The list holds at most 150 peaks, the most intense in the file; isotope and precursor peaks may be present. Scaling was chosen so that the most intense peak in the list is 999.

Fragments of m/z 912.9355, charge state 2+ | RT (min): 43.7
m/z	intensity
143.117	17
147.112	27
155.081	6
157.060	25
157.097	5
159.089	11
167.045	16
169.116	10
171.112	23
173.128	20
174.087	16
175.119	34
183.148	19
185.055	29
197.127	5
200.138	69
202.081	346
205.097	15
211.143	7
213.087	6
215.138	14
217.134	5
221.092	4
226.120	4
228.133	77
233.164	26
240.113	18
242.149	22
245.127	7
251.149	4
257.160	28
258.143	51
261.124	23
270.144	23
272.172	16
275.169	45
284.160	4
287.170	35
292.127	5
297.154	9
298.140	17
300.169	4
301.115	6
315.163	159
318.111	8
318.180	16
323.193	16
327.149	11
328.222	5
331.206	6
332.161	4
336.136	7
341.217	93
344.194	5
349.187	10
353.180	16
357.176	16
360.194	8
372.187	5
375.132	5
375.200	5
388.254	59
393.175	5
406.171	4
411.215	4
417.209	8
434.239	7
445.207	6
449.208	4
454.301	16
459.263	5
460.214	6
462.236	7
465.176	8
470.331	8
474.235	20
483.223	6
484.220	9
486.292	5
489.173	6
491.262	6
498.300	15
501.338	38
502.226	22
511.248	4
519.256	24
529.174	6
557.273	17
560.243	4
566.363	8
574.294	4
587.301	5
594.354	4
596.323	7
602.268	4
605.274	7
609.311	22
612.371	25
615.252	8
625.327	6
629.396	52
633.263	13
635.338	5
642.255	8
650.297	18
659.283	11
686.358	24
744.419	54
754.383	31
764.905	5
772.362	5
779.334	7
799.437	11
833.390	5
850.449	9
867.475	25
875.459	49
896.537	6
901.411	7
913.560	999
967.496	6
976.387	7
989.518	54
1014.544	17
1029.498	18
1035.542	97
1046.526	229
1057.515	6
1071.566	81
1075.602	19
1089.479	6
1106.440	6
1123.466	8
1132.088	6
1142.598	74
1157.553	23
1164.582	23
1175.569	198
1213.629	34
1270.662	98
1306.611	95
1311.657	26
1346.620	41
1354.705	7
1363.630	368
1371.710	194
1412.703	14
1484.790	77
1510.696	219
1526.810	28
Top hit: SNIFGMEGNMDQLLQK - 99%
Elemental formula: C77H125N21O26S2
Calculated mass: 1823.8546 Da
Precursor mass error: +1.0 ppm
Cleavages seen: 14 of 15
Precursor neutral mass: 1823.856 Da
Assignments:
147.11: y1
275.17: y2
388.25: y3
501.34: y4
629.40: y5
744.42: y6
875.46: y7
989.52: y8
1046.53: y9
1175.57: y10
1306.61: y11
1363.63: y12
1510.70: y13
202.08: b2
315.16: b3
462.24: b4
519.26: b5
650.30: b6
779.33: b7
257.16: y2-H2O
258.14: y2-NH3
612.37: y5-NH3
1029.50: y9-NH3
1157.55: y10-H2O
1346.62: y12-NH3
185.06: b2-NH3
297.15: b3-H2O
298.14: b3-NH3
445.21: b4-NH3
502.23: b5-NH3
633.26: b6-NH3
174.09: a2
287.17: a3
434.24: a4
491.26: a5
200.14: int. NI-CO
205.10: int. FG
228.13: int. NI
242.15: int. QL
301.12: int. EGN
318.11: int. GME
318.18: int. IFG
336.14: int. FGM
357.18: int. DQL
375.13: int. MDQ
375.20: int. NIF
465.18: int. FGME
489.17: int. NMDQ

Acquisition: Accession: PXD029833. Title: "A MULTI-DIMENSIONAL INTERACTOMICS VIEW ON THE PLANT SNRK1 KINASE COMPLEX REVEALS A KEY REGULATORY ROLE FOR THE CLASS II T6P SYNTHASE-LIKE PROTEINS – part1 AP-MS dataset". The biological source of the sample is Arabidopsis thaliana. Peptides were produced with trypsin as the protease.